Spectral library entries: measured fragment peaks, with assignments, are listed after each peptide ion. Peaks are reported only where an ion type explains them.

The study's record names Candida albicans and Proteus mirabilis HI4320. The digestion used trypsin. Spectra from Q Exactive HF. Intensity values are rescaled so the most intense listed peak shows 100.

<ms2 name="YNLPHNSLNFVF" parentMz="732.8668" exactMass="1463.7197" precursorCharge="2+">
<data>
  <Peak mz="120.081" RelativeIntensity="100" assignment="imm(F)"/>
  <Peak mz="136.076" RelativeIntensity="60" assignment="imm(Y)"/>
  <Peak mz="278.114" RelativeIntensity="35" assignment="b2"/>
  <Peak mz="235.119" RelativeIntensity="18" assignment="internal PH"/>
  <Peak mz="1053.514" RelativeIntensity="14" assignment="b9"/>
  <Peak mz="166.086" RelativeIntensity="12" assignment="y1"/>
  <Peak mz="265.154" RelativeIntensity="8" assignment="y2"/>
  <Peak mz="349.163" RelativeIntensity="8" assignment="internal PHN"/>
  <Peak mz="826.383" RelativeIntensity="6" assignment="b7"/>
  <Peak mz="261.086" RelativeIntensity="6" assignment="b2-NH3"/>
  <Peak mz="939.464" RelativeIntensity="6" assignment="b8"/>
  <Peak mz="391.200" RelativeIntensity="6" assignment="b3"/>
  <Peak mz="549.275" RelativeIntensity="5" assignment="internal PHNSL"/>
  <Peak mz="625.302" RelativeIntensity="5" assignment="b5"/>
  <Peak mz="436.196" RelativeIntensity="5" assignment="internal PHNS"/>
  <Peak mz="739.349" RelativeIntensity="5" assignment="b6"/>
  <Peak mz="207.124" RelativeIntensity="5" assignment="internal PH-CO"/>
  <Peak mz="200.140" RelativeIntensity="5" assignment="internal NL-CO"/>
  <Peak mz="250.121" RelativeIntensity="4" assignment="a2"/>
  <Peak mz="228.135" RelativeIntensity="4" assignment="internal NL"/>
</data>
</ms2>
Chance of being right: 99%

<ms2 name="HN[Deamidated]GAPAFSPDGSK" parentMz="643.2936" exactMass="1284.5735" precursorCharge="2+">
<data>
  <Peak mz="503.246" RelativeIntensity="100" assignment="y5"/>
  <Peak mz="253.093" RelativeIntensity="97" assignment="b2"/>
  <Peak mz="381.152" RelativeIntensity="64" assignment="b4"/>
  <Peak mz="291.166" RelativeIntensity="56" assignment="y3"/>
  <Peak mz="129.103" RelativeIntensity="50" assignment="y1-H2O"/>
  <Peak mz="310.114" RelativeIntensity="47" assignment="b3"/>
  <Peak mz="147.113" RelativeIntensity="43" assignment="y1"/>
  <Peak mz="905.437" RelativeIntensity="43" assignment="y9"/>
  <Peak mz="590.279" RelativeIntensity="39" assignment="y6"/>
  <Peak mz="353.157" RelativeIntensity="36" assignment="a4"/>
  <Peak mz="292.104" RelativeIntensity="32" assignment="b3-H2O"/>
  <Peak mz="130.087" RelativeIntensity="25" assignment="y1-NH3"/>
  <Peak mz="485.237" RelativeIntensity="21" assignment="y5-H2O"/>
  <Peak mz="169.097" RelativeIntensity="20" assignment="internal AP"/>
  <Peak mz="737.345" RelativeIntensity="19" assignment="y7"/>
  <Peak mz="213.088" RelativeIntensity="17" assignment="internal PD"/>
  <Peak mz="357.141" RelativeIntensity="17" assignment="internal SPDG"/>
  <Peak mz="235.084" RelativeIntensity="16" assignment="b2-H2O"/>
  <Peak mz="403.198" RelativeIntensity="16" assignment="internal PAFS"/>
  <Peak mz="1033.495" RelativeIntensity="15" assignment="y11"/>
  <Peak mz="234.145" RelativeIntensity="14" assignment="y2"/>
  <Peak mz="406.194" RelativeIntensity="13" assignment="y4"/>
  <Peak mz="549.245" RelativeIntensity="13" assignment="b6"/>
  <Peak mz="615.279" RelativeIntensity="13" assignment="internal PAFSPD"/>
  <Peak mz="270.109" RelativeIntensity="12" assignment="internal PDG"/>
  <Peak mz="120.081" RelativeIntensity="11" assignment="imm(F)"/>
  <Peak mz="363.139" RelativeIntensity="9" assignment="b4-H2O"/>
  <Peak mz="316.167" RelativeIntensity="9" assignment="internal PAF"/>
  <Peak mz="808.388" RelativeIntensity="8" assignment="y8"/>
  <Peak mz="696.308" RelativeIntensity="8" assignment="b7"/>
  <Peak mz="141.102" RelativeIntensity="8" assignment="internal AP-CO"/>
  <Peak mz="216.135" RelativeIntensity="8" assignment="y2-H2O"/>
</data>
</ms2>
Chance of being right: 98%

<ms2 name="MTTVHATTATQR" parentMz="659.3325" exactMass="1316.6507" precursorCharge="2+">
<data>
  <Peak mz="748.395" RelativeIntensity="100" assignment="y7"/>
  <Peak mz="885.454" RelativeIntensity="75" assignment="y8"/>
  <Peak mz="316.133" RelativeIntensity="59" assignment="b3-H2O"/>
  <Peak mz="677.358" RelativeIntensity="57" assignment="y6"/>
  <Peak mz="175.119" RelativeIntensity="24" assignment="y1"/>
  <Peak mz="215.085" RelativeIntensity="21" assignment="b2-H2O"/>
  <Peak mz="443.230" RelativeIntensity="18" assignment="y8++"/>
  <Peak mz="576.310" RelativeIntensity="16" assignment="y5"/>
  <Peak mz="233.096" RelativeIntensity="12" assignment="b2"/>
  <Peak mz="984.524" RelativeIntensity="11" assignment="y9"/>
  <Peak mz="205.101" RelativeIntensity="10" assignment="a2"/>
  <Peak mz="730.384" RelativeIntensity="9" assignment="y7-H2O"/>
  <Peak mz="387.201" RelativeIntensity="8" assignment="y3-NH3"/>
  <Peak mz="1085.577" RelativeIntensity="8" assignment="y10"/>
  <Peak mz="542.273" RelativeIntensity="8" assignment="a5"/>
  <Peak mz="415.202" RelativeIntensity="8" assignment="b4-H2O"/>
  <Peak mz="475.261" RelativeIntensity="8" assignment="y4"/>
  <Peak mz="334.143" RelativeIntensity="7" assignment="b3"/>
  <Peak mz="286.152" RelativeIntensity="7" assignment="y2-NH3"/>
  <Peak mz="338.184" RelativeIntensity="6" assignment="internal TVH"/>
  <Peak mz="868.425" RelativeIntensity="6" assignment="y8-NH3"/>
  <Peak mz="434.224" RelativeIntensity="6" assignment="y8-H2O++"/>
  <Peak mz="570.271" RelativeIntensity="6" assignment="b5"/>
  <Peak mz="404.227" RelativeIntensity="4" assignment="y3"/>
  <Peak mz="158.092" RelativeIntensity="4" assignment="y1-NH3"/>
  <Peak mz="303.176" RelativeIntensity="4" assignment="y2"/>
  <Peak mz="439.230" RelativeIntensity="4" assignment="internal TTVH"/>
</data>
</ms2>
Chance of being right: 99%